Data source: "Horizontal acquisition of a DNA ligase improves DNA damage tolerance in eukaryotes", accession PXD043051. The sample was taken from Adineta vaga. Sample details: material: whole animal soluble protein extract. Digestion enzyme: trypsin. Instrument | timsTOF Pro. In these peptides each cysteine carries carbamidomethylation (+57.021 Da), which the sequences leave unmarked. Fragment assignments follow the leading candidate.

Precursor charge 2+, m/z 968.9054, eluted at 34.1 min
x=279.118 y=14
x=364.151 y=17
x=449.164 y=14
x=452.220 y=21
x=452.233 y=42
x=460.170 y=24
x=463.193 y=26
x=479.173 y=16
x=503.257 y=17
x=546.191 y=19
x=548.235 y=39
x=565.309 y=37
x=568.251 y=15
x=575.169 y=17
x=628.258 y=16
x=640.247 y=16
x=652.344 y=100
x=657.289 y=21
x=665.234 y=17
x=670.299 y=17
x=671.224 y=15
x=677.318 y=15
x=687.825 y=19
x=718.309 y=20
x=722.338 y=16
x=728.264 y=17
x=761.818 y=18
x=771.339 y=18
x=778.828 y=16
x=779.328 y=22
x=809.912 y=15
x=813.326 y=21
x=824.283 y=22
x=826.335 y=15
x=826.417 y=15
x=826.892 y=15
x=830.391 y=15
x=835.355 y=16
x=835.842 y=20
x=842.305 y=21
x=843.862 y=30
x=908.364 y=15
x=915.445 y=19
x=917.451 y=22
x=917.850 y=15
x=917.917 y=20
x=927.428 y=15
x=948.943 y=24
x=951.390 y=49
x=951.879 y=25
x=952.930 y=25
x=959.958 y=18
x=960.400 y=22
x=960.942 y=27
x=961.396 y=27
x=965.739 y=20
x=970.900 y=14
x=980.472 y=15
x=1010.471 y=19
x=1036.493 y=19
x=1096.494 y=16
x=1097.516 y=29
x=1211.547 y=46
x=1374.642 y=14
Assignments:
y3: 452.220
y4: 565.309
y5: 652.344
y9: 1096.494
y11 2+: 670.299
y14 2+: 843.862
y14-NH3 2+: 835.355
b7-NH3: 824.283
precursor-NH3 2+: 960.400
int SEEN: 460.170
Assignment: SYMSEENSNDQSLNYR
Probability correct: 90%
Modified residues: none
Molecular formula: C78H117N23O33S
Calculated mass: 1935.7905 Da
Cleavages seen: 6 of 15
Neutral mass: 1935.796 Da
Residues whose order the peaks leave open: S1-Y2, M3-E5, E6-N7, S8-Q11, N14-R16